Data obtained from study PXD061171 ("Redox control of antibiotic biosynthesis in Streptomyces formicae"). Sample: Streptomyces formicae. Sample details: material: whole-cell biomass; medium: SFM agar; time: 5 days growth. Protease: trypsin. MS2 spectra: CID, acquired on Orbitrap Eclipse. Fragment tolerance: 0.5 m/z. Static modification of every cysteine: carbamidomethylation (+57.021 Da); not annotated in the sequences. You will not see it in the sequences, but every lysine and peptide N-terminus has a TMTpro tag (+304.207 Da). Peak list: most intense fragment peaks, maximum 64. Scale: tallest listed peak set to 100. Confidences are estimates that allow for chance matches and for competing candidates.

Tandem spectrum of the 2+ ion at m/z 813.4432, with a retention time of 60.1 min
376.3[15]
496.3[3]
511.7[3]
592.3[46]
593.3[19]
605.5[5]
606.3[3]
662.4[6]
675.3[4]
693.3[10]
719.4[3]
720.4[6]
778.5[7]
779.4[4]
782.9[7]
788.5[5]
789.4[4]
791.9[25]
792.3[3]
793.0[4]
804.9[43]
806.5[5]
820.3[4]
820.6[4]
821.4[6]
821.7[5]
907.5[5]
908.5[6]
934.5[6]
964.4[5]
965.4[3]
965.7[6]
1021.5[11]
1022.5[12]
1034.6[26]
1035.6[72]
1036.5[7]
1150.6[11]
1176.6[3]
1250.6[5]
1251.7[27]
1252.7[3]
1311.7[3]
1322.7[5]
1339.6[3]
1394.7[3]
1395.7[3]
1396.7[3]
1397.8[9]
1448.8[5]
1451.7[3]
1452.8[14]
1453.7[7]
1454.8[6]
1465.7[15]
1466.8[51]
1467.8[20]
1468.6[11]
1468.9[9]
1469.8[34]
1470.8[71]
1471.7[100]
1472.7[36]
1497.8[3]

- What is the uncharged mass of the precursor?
  A neutral mass of 1624.872 Da follows from (m/z − 1.00728) × 2.

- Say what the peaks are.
  662.4 y6+ | 719.4 y7+ | 820.3 y8+ | 1034.6 y10+ | 1250.6 y12+ | 376.3 b1+ | 592.3 b3+ | 693.3 b4+ | 806.5 b5+ | 907.5 b6+ | 964.4 b7+ | 1021.5 b8+ | 1451.7 b12+ | 675.3 b4-H2O+ | 788.5 b5-H2O+ | 778.5 a5+ | 593.3 b3+ M+1 | 965.4 b7+ M+1

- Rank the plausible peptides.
  ATDTITGGPGYIR (99%)

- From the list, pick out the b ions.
  b1, b3, b4, b5, b6, b7, b8 and b12.

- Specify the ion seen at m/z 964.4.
  The ion at m/z 964.4 is b7+, corresponding to the first 7 residues (ATDTITG), charge 1+.